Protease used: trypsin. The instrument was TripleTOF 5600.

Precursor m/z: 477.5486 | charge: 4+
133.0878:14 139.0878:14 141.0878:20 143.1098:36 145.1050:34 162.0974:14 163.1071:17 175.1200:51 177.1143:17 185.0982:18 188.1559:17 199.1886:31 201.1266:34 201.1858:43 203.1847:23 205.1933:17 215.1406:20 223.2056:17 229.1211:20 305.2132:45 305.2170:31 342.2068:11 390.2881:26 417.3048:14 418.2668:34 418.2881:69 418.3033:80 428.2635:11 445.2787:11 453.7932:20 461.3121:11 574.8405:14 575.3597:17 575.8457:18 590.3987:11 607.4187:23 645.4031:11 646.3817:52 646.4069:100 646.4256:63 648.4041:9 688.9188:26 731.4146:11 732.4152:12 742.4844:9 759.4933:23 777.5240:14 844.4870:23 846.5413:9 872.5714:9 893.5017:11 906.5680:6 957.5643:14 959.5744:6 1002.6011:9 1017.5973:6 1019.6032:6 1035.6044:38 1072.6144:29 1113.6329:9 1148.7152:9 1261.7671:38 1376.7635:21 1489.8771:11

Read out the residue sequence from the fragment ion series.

Since the precursor at m/z 477.5486 has charge 4+, its neutral mass is 1906.165 Da.

Starting from water plus a proton (19.018), the y series reads from the C-terminus:
y1 175.1200: +156.1022 = R
y2 607.4187: +432.2987 = K(+304.21)
y4 777.5240: +170.1053 = a gap (could be A + V, or G + L/I, in either order)
y5 906.5680: +129.0440 = E
y6 1035.6044: +129.0364 = E
y8 1261.7671: +226.1627 = possibly L/I + L/I
y10 1489.8771: +228.1100 = a gap (could be D + L/I, or E + V, or M + P, in either order)
What remains between the final y ion and the whole peptide (MH+)? 417.30 = L/I with the terminal +304.21

b ladder (N-terminus first), start = proton (1.007):
b1 418.3033: +417.2960 = L/I with the terminal +304.21
b3 646.4069: +228.1036 = a gap (could be D + L/I, or E + V, or M + P, or N + N, in either order)
b4 759.4933: +113.0864 = L/I
b5 872.5714: +113.0781 = L/I

That gives [iTRAQ8plex]-L(228.1036 Da)LLEE(170.1053 Da)K[iTRAQ8plex]R; these steps do not settle the rest. I and L are not distinguished.

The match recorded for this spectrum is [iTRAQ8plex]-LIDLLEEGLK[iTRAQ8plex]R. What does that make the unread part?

228.1036: ID, 228.111 by calculation
170.1053: GL, 170.106 by calculation
Calculated mass 1906.171 Da; observed 1906.165 Da.

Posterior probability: 99%
Assignments: y1 at 175.1200, whole tag at 305.2132, b1 at 418.3033, y5-NH3(2+) at 445.2787, y5(2+) at 453.7932, y7(2+) at 574.8405, y2-NH3 at 590.3987, y2 at 607.4187, b3 at 646.4069, y9(2+) at 688.9188, b4 at 759.4933, y4 at 777.5240, b5 at 872.5714, y5 at 906.5680, y6-H2O at 1017.5973, y6 at 1035.6044, y7 at 1148.7152, y8 at 1261.7671, y10 at 1489.8771